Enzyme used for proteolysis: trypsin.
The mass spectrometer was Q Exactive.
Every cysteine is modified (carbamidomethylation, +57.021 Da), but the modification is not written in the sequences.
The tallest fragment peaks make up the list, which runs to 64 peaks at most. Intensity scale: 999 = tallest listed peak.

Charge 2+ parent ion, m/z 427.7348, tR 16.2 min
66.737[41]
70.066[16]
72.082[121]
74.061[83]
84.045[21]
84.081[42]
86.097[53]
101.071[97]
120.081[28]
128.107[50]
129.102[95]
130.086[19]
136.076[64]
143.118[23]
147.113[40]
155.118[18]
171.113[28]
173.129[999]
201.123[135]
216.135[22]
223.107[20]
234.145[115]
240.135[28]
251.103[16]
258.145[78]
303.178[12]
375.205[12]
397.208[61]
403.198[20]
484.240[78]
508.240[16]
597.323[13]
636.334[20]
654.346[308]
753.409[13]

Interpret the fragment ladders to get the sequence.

The precursor, m/z 427.7348 with charge state 2+, has neutral mass 853.455 Da.

y series, C-terminal residue first, counted from water plus a proton (19.018):
y1 147.113: +128.095 = K
y2 234.145: +87.032 = S
y3 397.208: +163.063 = Y
y4 484.240: +87.032 = S
y5 597.323: +113.083 = L/I
y6 654.346: +57.023 = G
y7 753.409: +99.063 = V
Beyond the last y ion, up to the whole peptide (MH+): 101.05 = T

b-ion ladder, read starting at the N-terminus, from a single proton (1.007):
b2 201.123: +200.116 = a gap that could be L/I + S, or T + V
b3 258.145: +57.022 = G

Result: TVGLSYSK, 853.455 Da (calculated). The ladders do not distinguish L from I.

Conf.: 99%
Fragment matches:
| m/z | ion |
|---|---|
| 173.13 | a_2+ |
| 654.35 | y_6+ |
| 201.12 | b_2+ |
| 72.08 | immonium V |
| 234.15 | y_2+ |
| 129.10 | y_1-H2O+ |
| 74.06 | a_1+ |
| 258.15 | b_3+ |
| 484.24 | y_4+ |
| 136.08 | immonium Y |
| 397.21 | y_3+ |
| 86.10 | immonium L/I |
| 84.08 | immonium K-NH3 |
| 147.11 | y_1+ |
| 171.11 | internal GL |
| 240.14 | b_3-H2O+ |
| 143.12 | internal GL-CO |
| 216.14 | y_2-H2O+ |
| 223.11 | internal SY-CO |
| 636.33 | y_6-H2O+ |
| 130.09 | y_1-NH3+ |
| 251.10 | internal SY |
| 753.41 | y_7+ |
| 597.32 | y_5+ |